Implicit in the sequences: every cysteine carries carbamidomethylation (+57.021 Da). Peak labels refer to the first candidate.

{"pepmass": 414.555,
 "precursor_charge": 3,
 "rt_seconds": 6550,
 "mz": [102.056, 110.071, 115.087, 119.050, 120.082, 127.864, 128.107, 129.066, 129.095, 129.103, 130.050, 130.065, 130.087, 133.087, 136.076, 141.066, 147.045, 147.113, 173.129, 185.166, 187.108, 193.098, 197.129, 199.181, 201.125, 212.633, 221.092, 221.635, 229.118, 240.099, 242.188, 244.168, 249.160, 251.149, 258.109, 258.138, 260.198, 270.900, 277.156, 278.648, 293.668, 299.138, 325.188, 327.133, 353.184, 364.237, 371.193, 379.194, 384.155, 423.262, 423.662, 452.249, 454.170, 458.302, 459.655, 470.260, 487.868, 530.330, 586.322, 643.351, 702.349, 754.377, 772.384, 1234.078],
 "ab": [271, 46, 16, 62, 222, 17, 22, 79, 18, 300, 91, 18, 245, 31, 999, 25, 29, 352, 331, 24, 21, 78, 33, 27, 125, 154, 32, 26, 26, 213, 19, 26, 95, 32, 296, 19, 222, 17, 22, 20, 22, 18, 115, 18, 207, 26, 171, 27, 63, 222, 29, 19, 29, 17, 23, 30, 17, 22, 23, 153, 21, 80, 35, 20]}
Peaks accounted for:
m/z 102.056: a1
m/z 129.103: y1-H2O
m/z 130.087: y1-NH3
m/z 136.076: imm. Y
m/z 147.113: y1
m/z 193.098: int GY-CO
m/z 201.125: int VE-CO
m/z 221.092: int GY
m/z 229.118: int VE
m/z 240.099: b2-H2O
m/z 242.188: y2-H2O
m/z 249.160: int YL-CO
m/z 258.109: b2
m/z 260.198: y2
m/z 277.156: int YL
m/z 293.668: y4++
m/z 299.138: int YY-CO
m/z 327.133: int YY
m/z 353.184: b3-H2O
m/z 371.193: b3
m/z 384.155: int GYY
m/z 423.262: y3
m/z 452.249: b4-H2O
m/z 470.260: b4
m/z 586.322: y4
m/z 643.351: y5
m/z 754.377: y6-H2O
m/z 772.384: y6
Best match: EQIVEGYYLK (0.99)
Formula: C58H88N12O18; Calculated monoisotopic mass: 1240.6340 Da; Cleavages seen: 8 of 9; Protein: Ras GTPase-activating protein 1 (RASA1, P20936); Species: Homo sapiens

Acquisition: The origin of the sample is Homo sapiens. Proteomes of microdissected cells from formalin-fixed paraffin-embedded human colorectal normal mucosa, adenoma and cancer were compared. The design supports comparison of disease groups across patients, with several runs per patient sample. Recorded for this sample: material: colorectal tissue, microdissected cells (FFPE); clinical group: adenoma. Peptides were generated by digestion with trypsin. Ion dissociation was performed by HCD.